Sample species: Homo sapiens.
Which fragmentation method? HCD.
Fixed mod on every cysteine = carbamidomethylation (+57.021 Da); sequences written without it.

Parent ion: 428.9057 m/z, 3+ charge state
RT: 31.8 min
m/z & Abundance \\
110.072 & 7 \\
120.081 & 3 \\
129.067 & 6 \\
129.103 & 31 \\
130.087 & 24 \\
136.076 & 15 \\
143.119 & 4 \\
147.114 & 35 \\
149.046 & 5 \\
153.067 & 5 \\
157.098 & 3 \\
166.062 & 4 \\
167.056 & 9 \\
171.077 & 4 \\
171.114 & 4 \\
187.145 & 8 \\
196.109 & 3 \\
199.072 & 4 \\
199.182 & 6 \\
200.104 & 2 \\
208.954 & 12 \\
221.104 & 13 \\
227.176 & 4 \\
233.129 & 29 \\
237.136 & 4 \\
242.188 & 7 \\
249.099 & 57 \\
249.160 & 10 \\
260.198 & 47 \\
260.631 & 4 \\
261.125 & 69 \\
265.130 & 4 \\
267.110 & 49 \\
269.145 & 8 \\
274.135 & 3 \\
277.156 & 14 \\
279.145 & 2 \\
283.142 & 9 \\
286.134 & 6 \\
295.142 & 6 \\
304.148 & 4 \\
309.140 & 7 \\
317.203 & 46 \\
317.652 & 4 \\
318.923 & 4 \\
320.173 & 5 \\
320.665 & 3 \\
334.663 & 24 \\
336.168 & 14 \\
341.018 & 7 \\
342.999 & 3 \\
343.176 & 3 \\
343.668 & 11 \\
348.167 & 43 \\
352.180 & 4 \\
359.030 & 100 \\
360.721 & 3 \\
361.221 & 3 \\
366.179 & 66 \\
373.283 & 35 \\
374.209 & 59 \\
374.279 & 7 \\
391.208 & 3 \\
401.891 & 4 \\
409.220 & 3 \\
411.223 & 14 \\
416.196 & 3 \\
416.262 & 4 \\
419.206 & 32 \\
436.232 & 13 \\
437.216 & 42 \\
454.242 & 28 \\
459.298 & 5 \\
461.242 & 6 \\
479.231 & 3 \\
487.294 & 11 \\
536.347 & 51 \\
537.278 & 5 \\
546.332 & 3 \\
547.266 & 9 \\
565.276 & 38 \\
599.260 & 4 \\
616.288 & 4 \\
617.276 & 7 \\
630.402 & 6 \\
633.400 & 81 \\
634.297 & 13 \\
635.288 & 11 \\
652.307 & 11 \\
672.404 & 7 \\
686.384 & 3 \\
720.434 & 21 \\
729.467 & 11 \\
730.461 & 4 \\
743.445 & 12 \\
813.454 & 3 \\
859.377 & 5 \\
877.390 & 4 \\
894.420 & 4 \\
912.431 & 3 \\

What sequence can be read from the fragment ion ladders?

The precursor, m/z 428.9057 with charge state 3+, has neutral mass 1283.695 Da.

y fragments, read from the C-terminus, starting with one water and one proton (19.018):
y1 147.114: +128.096 = K
y2 260.198: +113.084 = L/I
y3 373.283: +113.085 = L/I
y4 536.347: +163.064 = Y
y5 633.400: +97.053 = P
y6 720.434: +87.034 = S
What remains between the final y ion and the whole peptide (MH+)? 564.27 = an unread stretch

b ions in order from the N-terminus, measured from a proton (1.007):
b2 267.110: +266.103 = a gap (could be E + H, in either order)
b3 366.179: +99.069 = V
b4 437.216: +71.037 = A
b5 565.276: +128.060 = Q
b6 652.307: +87.031 = S
b8 912.431: +260.124 = a gap (could be L/I + M(+15.99), or P + Y, in either order)
Interval from the last b ion to the full peptide (MH+ less H2O): 354.26 = an unread stretch

That gives {266.103}VAQSPYLLK; these steps do not settle the rest. Read L as L or I.

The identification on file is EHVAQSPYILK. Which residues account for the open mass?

EH accounts for the 266.103 gap (calc. 266.102).
Whole peptide: calculated 1283.687 Da, measured 1283.695.

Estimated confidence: high, 99%
Assignments: 633.400 = y5+ | 261.125 = int. PY | 366.179 = b3+ | 374.209 = int. PYI | 249.099 = b2-H2O+ | 536.347 = y4+ | 267.110 = b2+ | 260.198 = y2+ | 317.203 = y5++ | 348.167 = b3-H2O+ | 437.216 = b4+ | 565.276 = b5+ | 147.114 = y1+ | 373.283 = y3+ | 419.206 = b4-H2O+ | 129.103 = y1-H2O+ | 233.129 = int. PY-CO | 130.087 = y1-NH3+ | 720.434 = y6+ | 136.076 = immonium Y | 277.156 = int. YI | 436.232 = int. HVAQ | 634.297 = b6-H2O+ | 635.288 = b6-NH3+ | 487.294 = int. PYIL | 652.307 = b6+ | 249.160 = int. YI-CO | 283.142 = b5++ | 547.266 = b5-H2O+ | 187.145 = y3++ | 242.188 = y2-H2O+ | 110.072 = immonium H | 461.242 = int. SPYI | 199.182 = int. IL-CO | 537.278 = a5+ | 317.652 = b6-H2O++ | 171.114 = int. VA | 894.420 = b8-H2O+ | 237.136 = int. HV | 143.119 = int. VA-CO | 227.176 = int. IL | 360.721 = y6++ | 912.431 = b8+ | 409.220 = a4+ | 274.135 = b5-H2O++ | 200.104 = int. AQ